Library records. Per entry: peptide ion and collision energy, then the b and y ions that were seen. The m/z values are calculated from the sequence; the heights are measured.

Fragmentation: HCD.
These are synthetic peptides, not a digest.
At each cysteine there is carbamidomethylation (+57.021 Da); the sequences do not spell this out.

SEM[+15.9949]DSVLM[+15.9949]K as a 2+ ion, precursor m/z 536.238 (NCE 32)
147.113 37 y1
217.082 96 b2
294.148 70 y2
364.117 12 b3
407.232 70 y3
428.201 45 y7^2
479.144 7 b4
506.301 28 y4
566.176 10 b5
593.333 51 y5
708.360 80 y6
855.395 100 y7

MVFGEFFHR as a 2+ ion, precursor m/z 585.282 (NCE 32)
175.119 17 y1
231.116 23 b2
312.178 5 y2
396.693 6 y6^2
459.246 10 y3
470.227 22 y7^2
519.761 4 y8^2
606.315 21 y4
735.357 9 y5
792.379 47 y6
939.447 100 y7
1038.516 8 y8

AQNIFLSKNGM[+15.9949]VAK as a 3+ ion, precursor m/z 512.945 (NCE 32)
147.113 65 y1
200.103 100 b2
218.150 27 y2
314.146 28 b3
317.218 10 y3
382.210 12 y7^2
425.726 30 y8^2
427.230 13 b4
464.254 7 y4
482.268 47 y9^2
521.275 21 y5
555.802 99 y10^2
574.298 5 b5
612.344 24 y11^2
635.318 44 y6
660.342 11 b12^2
669.366 92 y12^2
763.413 20 y7
850.445 75 y8
963.529 36 y9
1110.598 43 y10

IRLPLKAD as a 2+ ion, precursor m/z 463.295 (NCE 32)
134.045 12 y1
205.082 27 y2
240.668 3 b4^2
270.192 11 b2
333.177 15 y3
361.258 5 b6^2
383.277 22 b3
396.776 72 b7^2
480.329 4 b4
543.314 4 y5
593.413 100 b5
721.508 45 b6